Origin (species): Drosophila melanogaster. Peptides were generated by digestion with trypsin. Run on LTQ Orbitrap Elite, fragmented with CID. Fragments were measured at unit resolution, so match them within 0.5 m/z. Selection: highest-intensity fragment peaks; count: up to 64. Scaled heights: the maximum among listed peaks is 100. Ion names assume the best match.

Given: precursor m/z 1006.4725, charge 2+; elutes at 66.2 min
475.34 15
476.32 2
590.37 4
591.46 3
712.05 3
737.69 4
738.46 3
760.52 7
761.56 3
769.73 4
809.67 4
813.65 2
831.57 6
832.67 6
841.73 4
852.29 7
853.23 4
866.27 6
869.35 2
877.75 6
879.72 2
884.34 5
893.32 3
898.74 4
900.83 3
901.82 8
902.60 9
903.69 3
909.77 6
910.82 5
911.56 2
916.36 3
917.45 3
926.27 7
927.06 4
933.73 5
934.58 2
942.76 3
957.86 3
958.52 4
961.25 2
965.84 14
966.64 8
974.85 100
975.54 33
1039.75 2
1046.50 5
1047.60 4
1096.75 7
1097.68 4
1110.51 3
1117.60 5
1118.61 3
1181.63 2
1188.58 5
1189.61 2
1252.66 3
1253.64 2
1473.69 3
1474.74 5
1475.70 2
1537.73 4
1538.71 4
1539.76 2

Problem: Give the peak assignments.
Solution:
y5	475.34
y10	902.60
y8	760.52
y12	1096.75
y9	831.57
b17 iso1	1538.71
y6	590.37
b17	1537.73
y12 iso1	1097.68
y10 iso1	903.69
b12	1110.51
y8 iso1	761.56
y5 iso1	476.32
b13	1181.63
y11	1039.75

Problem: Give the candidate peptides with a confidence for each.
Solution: PPSM[+15.9949]GGC[+57.0215]GGVGHAAGLDSGLAK
Probability: 90%
Other contenders: PP[+15.9949]SMGGC[+57.0215]GGVGHAAGLDSGLAK (10%)
The doubt is over which residue is modified.